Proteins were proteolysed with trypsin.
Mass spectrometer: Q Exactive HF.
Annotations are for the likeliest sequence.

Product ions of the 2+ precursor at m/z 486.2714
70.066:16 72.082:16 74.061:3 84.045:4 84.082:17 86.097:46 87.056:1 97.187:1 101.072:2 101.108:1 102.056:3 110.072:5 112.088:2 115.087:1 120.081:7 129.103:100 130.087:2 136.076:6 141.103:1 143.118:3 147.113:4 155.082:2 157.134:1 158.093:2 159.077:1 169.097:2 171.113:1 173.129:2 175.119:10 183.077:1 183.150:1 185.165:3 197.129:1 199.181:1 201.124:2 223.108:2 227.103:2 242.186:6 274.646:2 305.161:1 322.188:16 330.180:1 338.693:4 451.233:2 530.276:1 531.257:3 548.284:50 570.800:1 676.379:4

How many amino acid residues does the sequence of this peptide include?
The peptide has 8 residues.

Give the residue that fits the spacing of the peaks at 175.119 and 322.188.
The residue matching the gap of 147.069 is phenylalanine (F), residue mass 147.068.

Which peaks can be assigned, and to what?
70.066 -> immonium P; 84.045 -> a1; 84.082 -> immonium K-NH3; 86.097 -> immonium L/I; 101.072 -> immonium Q; 101.108 -> immonium K; 102.056 -> immonium E; 112.088 -> immonium R-NH3; 120.081 -> immonium F; 155.082 -> a2; 158.093 -> y1-NH3; 175.119 -> y1; 183.077 -> b2; 227.103 -> internal-PE; 242.186 -> internal-LK; 274.646 -> y4^2+; 305.161 -> y2-NH3; 322.188 -> y2; 330.180 -> y5-NH3^2+; 338.693 -> y5^2+; 451.233 -> y3; 530.276 -> y4-H2O; 531.257 -> y4-NH3; 548.284 -> y4; 676.379 -> y5

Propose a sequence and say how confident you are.
[Gln->pyro-Glu]-QALKPEFR
Confidence: firm

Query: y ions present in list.
y1, y2, y3, y4 and y5.